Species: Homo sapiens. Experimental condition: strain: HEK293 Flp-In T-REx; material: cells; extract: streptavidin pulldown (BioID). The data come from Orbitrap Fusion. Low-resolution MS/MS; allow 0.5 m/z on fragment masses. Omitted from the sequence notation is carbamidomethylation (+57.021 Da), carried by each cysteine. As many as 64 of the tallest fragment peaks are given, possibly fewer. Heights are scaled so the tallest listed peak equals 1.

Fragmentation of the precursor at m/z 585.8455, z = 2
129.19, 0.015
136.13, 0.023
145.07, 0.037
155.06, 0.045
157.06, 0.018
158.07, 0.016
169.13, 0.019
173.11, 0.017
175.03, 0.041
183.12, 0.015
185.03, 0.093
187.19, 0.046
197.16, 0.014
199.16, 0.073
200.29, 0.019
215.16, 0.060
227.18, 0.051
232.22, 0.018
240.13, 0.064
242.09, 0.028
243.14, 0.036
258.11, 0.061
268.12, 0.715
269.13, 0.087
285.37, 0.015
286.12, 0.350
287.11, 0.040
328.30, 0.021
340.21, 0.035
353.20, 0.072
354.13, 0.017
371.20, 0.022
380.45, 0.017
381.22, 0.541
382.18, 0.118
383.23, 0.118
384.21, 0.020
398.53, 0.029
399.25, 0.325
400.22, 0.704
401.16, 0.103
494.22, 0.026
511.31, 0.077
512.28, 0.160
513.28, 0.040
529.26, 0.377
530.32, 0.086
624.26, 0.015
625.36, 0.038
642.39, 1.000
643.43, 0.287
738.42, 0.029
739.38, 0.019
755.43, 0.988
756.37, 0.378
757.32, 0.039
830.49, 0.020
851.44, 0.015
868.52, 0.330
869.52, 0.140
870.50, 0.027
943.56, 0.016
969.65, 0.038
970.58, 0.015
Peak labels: 175.03 = y1, 286.12 = y2-NH3, 399.25 = y3-NH3, 511.31 = y4-H2O, 512.28 = y4-NH3, 513.28 = y4-NH3 iso1, 529.26 = y4, 530.32 = y4 iso1, 625.36 = b5-NH3, 642.39 = b5, 643.43 = b5 iso1, 738.42 = b6-NH3, 755.43 = b6, 756.37 = b6 iso1, 868.52 = b7, 869.52 = b7 iso1
Sequences that fit: {"RAIWDLLQR": "85%"}
Modifications: none | Elemental formula: C53H87N17O13 | Monoisotopic mass: 1169.6669 Da | Mass error: +8.1 ppm | Precursor neutral mass: 1169.676 Da | Residues whose order the peaks leave open: R1-D5